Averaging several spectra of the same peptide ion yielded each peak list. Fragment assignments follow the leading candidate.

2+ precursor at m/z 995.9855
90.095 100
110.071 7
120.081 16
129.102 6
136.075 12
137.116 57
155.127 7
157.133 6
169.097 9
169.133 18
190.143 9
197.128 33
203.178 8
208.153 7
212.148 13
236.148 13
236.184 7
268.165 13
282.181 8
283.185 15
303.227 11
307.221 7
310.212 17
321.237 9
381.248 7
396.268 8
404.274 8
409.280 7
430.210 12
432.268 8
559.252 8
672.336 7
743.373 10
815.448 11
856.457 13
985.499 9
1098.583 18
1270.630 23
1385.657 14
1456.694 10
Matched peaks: no ion series assigned
Assignment: K(+0.98)ALTEAN(+0.98)GDIELAIENMR(+0.98) - 50%; alternatively K(+0.98)ALTEANGDIELAIEN(+0.98)MR(+0.98) - 5%; alternatively something unlisted - 45%

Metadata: Sample from Escherichia coli. How were the ions fragmented? By HCD.